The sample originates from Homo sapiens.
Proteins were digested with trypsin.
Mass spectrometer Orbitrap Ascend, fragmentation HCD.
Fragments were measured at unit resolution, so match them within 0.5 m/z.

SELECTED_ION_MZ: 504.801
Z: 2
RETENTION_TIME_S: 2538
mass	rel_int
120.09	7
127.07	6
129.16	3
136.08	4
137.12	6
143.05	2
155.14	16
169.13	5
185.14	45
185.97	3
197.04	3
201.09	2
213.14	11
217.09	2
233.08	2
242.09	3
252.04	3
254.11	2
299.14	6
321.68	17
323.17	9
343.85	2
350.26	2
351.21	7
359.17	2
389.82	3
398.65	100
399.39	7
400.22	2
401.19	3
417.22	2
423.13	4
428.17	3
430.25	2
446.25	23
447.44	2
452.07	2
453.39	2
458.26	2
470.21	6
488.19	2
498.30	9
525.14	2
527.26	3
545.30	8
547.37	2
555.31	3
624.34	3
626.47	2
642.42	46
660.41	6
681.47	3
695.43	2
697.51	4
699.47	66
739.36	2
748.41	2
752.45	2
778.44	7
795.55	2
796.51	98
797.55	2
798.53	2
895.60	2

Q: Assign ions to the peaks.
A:
155.14  y1
242.09  y2
299.14  y3
446.25  y4
545.30  y5
642.42  y6
321.68  y6(2+)
699.47  y7
796.51  y8
398.65  y8(2+)
895.60  y9
213.14  b2
137.12  y1-18
428.17  y4-18
527.26  y5-18
624.34  y6-18
681.47  y7-18
778.44  y8-18
185.14  a2
120.09  Imm-F
447.44  y4+i
797.55  y8+i

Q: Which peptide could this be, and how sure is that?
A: LVPGPVFGSK(+8.01), firm, 99%

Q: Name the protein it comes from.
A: Vesicular integral-membrane protein VIP36 (LMAN2, Q12907), residues 142 to 151.

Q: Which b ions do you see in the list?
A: b2.